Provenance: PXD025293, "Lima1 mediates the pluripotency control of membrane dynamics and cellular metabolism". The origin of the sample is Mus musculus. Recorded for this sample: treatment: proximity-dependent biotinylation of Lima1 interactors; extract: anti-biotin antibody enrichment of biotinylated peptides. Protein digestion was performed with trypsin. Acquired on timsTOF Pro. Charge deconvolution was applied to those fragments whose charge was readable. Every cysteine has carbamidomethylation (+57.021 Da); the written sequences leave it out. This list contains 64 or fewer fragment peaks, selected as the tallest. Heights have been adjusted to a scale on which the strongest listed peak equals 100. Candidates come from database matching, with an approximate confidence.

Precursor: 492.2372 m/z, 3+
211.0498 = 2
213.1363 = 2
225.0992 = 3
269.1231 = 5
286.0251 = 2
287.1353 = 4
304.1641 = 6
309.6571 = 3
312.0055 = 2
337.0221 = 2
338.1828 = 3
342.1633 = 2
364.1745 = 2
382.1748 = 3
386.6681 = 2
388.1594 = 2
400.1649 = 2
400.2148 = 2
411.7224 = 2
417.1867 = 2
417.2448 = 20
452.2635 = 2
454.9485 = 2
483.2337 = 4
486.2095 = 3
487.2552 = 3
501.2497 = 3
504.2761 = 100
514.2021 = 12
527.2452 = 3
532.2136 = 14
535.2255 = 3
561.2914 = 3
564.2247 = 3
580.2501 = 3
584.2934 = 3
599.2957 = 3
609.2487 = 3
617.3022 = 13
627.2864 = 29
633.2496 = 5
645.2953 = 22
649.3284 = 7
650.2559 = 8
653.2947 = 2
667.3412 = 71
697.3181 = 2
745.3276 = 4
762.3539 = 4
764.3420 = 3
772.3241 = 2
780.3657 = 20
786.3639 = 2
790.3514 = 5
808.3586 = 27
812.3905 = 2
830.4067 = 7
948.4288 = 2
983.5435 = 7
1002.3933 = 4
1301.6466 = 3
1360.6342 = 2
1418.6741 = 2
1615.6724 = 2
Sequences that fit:
* GSYHSLYYSIER (prob. 99%)
Mods: none | Calculated monoisotopic mass: 1473.6888 Da | Matched intensity: 77% | Backbone bonds with an ion: 7 of 11 | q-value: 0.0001 | Species: Mus musculus | Observed mass: 1473.690 Da | Residues whose order the peaks leave open: G1-Y3, H4-S5, E11-R12
Peak annotations:
211.0498 = 2 n/a
213.1363 = 2 n/a
225.0992 = 3 internal HS
269.1231 = 5 n/a
286.0251 = 2 n/a
287.1353 = 4 y2-NH3
304.1641 = 6 y2
309.6571 = 3 n/a
312.0055 = 2 n/a
337.0221 = 2 n/a
338.1828 = 3 internal HSL
342.1633 = 2 n/a
364.1745 = 2 n/a
382.1748 = 3 n/a
386.6681 = 2 n/a
388.1594 = 2 internal SYH
400.1649 = 2 n/a
400.2148 = 2 y3-NH3
411.7224 = 2 n/a
417.1867 = 2 n/a
417.2448 = 20 y3
452.2635 = 2 n/a
454.9485 = 2 n/a
483.2337 = 4 n/a
486.2095 = 3 b8^2+
487.2552 = 3 y4-NH3
501.2497 = 3 n/a
504.2761 = 100 y4
514.2021 = 12 b5-H2O
527.2452 = 3 internal SLYY
532.2136 = 14 b5
535.2255 = 3 n/a
561.2914 = 3 n/a
564.2247 = 3 n/a
580.2501 = 3 n/a
584.2934 = 3 y9^2+
599.2957 = 3 n/a
609.2487 = 3 n/a
617.3022 = 13 a6
627.2864 = 29 b6-H2O
633.2496 = 5 n/a
645.2953 = 22 b6
649.3284 = 7 y5-H2O
650.2559 = 8 n/a
653.2947 = 2 n/a
667.3412 = 71 y5
697.3181 = 2 n/a
745.3276 = 4 n/a
762.3539 = 4 n/a
764.3420 = 3 n/a
772.3241 = 2 n/a
780.3657 = 20 a7
786.3639 = 2 n/a
790.3514 = 5 b7-H2O
808.3586 = 27 b7
812.3905 = 2 y6-H2O
830.4067 = 7 y6
948.4288 = 2 n/a
983.5435 = 7 n/a
1002.3933 = 4 n/a
1301.6466 = 3 n/a
1360.6342 = 2 n/a
1418.6741 = 2 n/a
1615.6724 = 2 n/a